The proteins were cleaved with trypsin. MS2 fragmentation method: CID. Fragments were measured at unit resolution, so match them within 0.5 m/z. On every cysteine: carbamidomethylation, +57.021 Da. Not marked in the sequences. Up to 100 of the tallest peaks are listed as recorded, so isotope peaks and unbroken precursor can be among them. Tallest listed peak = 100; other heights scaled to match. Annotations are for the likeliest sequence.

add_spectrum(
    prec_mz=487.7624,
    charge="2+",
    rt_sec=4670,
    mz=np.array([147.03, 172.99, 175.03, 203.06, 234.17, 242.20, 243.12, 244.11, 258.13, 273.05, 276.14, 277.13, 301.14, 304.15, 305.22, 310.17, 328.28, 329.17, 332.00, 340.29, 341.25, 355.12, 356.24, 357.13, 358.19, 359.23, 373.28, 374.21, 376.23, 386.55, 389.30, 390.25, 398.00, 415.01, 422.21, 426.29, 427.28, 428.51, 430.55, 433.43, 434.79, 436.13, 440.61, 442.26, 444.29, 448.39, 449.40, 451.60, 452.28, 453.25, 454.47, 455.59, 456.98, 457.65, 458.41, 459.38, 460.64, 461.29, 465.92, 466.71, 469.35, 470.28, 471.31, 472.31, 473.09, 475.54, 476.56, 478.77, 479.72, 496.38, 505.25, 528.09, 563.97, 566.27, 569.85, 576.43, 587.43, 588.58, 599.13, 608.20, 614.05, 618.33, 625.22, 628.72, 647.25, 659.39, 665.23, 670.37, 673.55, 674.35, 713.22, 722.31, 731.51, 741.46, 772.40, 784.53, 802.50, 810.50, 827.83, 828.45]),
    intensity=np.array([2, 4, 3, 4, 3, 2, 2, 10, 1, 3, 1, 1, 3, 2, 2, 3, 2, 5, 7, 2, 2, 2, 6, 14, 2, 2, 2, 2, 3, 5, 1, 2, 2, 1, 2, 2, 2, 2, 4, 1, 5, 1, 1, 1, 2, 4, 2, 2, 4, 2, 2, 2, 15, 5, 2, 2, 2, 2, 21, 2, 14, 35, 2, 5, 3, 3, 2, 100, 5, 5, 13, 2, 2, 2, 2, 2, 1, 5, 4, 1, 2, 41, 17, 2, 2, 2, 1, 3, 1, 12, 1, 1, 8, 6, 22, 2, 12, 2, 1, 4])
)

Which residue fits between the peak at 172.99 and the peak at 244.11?
The gap equals 71.12 and corresponds to alanine (A), which has a residue mass of 71.04.

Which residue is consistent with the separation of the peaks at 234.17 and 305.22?
They sit 71.05 apart, and that matches alanine (A) (residue mass 71.04).

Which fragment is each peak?
172.99 [b1], 234.17 [y2], 244.11 [b2], 305.22 [y3], 329.17 [a3], 357.13 [b3], 376.23 [y4], 452.28 [b4-H2O], 470.28 [b4], 471.31 [b4 isotope], 478.77 [parent-H2O^2+], 505.25 [y5], 618.33 [y6], 670.37 [b6], 731.51 [y7], 741.46 [b7], 802.50 [y8], 828.45 [b8]

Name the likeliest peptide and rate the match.
[Carbamyl]-EAIIEAASK (very likely, 90%)

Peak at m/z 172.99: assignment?
Peak m/z 172.99 -> b1: the first residue (E), charge 1+.

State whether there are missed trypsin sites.
Zero missed sites.